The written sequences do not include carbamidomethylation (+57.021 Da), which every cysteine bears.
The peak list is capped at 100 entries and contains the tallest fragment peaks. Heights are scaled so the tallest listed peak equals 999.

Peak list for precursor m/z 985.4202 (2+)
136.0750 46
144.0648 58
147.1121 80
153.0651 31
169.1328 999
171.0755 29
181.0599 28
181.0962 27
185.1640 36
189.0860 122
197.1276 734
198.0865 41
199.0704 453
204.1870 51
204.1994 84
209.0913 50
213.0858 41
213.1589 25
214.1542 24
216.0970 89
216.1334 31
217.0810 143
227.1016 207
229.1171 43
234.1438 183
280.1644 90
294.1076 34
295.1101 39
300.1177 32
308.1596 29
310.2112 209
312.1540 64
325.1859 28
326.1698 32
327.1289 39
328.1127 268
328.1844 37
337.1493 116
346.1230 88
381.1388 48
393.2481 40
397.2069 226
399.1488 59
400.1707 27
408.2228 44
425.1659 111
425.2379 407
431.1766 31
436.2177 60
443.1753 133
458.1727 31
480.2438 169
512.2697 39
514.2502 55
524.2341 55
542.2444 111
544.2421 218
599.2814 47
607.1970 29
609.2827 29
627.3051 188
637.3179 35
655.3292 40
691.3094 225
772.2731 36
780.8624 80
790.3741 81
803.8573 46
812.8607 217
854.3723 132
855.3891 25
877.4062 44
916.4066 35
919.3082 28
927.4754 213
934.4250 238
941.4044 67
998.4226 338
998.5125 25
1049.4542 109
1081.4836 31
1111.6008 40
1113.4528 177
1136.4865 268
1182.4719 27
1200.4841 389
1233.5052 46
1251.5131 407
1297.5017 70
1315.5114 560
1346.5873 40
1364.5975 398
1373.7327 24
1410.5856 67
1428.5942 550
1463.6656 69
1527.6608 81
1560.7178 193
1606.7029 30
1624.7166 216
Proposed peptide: N(deam)TEPVLDSDGSYFM(ox)YSK
Confidence: very strong, 98%
Chemical formula: C86H124N18O33S
Share of listed intensity explained: 84%
Measured neutral mass: 1968.826 Da
Order not fixed by the main ion series: N1-T2
Peak labels:
136.0750 Y immonium
147.1121 y1
169.1328 int(PV-28)
185.1640 int(VL-28)
189.0860 a2
197.1276 int(PV)
199.0704 b2-18
209.0913 int(EP-18)
213.1589 int(VL)
216.1334 y2-18
217.0810 b2
227.1016 int(EP)
229.1171 int(LD)
234.1438 y2
295.1101 int(FM(ox))
308.1596 int(EPV-18)
310.2112 int(PVL)
326.1698 int(EPV)
328.1127 b3-18
328.1844 int(VLD)
346.1230 b3
397.2069 y3
425.1659 b4-18
425.2379 int(PVLD)
431.1766 int(LDSD)
443.1753 b4
458.1727 int(YFM(ox))
480.2438 y4-64
512.2697 int(PVLDS)
514.2502 a5
524.2341 b5-18
542.2444 b5
544.2421 y4
637.3179 b6-18
655.3292 b6
691.3094 y5
780.8624 y14-64^2
790.3741 y6-64
803.8573 y14-18^2
812.8607 y14^2
854.3723 y6
877.4062 y7-64
934.4250 y8-64
941.4044 y7
998.4226 y8
1049.4542 y9-64
1113.4528 y9
1136.4865 y10-64
1182.4719 y10-18
1200.4841 y10
1251.5131 y11-64
1297.5017 y11-18
1315.5114 y11
1364.5975 y12-64
1410.5856 y12-18
1428.5942 y12
1463.6656 y13-64
1527.6608 y13
1560.7178 y14-64
1606.7029 y14-18
1624.7166 y14

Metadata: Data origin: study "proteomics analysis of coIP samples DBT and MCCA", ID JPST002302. The biological material was derived from Mus musculus. Sample details: genotype: wild type; treatment: anti-MCCA antibody pull-down. The peptides result from digestion with trypsin. Precursors were fragmented using HCD; instrument: Q Exactive.